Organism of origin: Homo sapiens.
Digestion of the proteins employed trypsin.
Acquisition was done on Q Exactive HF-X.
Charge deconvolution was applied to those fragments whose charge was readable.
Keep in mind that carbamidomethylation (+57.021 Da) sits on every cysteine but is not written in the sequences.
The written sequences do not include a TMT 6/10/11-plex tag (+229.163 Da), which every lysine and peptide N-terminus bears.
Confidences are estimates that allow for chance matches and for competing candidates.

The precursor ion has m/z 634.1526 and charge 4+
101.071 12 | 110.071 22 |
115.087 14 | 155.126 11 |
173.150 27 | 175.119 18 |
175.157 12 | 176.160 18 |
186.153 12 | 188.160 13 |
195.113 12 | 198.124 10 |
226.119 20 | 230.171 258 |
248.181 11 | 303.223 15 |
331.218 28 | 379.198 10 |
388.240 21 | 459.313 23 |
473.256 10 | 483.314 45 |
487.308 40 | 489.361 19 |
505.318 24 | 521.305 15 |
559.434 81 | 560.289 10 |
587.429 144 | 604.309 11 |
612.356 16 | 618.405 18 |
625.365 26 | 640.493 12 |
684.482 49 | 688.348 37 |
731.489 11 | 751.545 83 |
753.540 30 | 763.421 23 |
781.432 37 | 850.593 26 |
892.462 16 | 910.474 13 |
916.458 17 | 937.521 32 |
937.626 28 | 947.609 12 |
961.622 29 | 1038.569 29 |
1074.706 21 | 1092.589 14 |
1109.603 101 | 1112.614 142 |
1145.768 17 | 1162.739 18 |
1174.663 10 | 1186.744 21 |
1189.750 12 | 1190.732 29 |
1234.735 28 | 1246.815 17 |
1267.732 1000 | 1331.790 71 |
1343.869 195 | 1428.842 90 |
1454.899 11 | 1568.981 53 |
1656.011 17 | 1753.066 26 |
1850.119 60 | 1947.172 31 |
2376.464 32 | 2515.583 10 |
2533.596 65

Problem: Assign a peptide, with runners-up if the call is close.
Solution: KPPPSPQPTGKIEIK
Certainty: secure
Not ruled out: n/a

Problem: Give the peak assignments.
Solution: 230.171 is tag ion; 1343.869 is y8; 587.429 is b1; 559.434 is a1; 2533.596 is p; 1850.119 is y13; 1568.981 is y10; 684.482 is b2; 483.314 is b5^2+; 1947.172 is y14; 753.540 is a3; 1190.732 is b7; 1753.066 is y12; 489.361 is y2; 1162.739 is a7; 618.405 is y3; 1246.815 is y7; 1145.768 is y6; 1656.011 is y11; 101.071 is Imm-Q; 947.609 is b5-H2O; 604.309 is internal-PPPSPQ; 731.489 is y4; 1454.899 is y9-NH3; 379.198 is internal-PPPS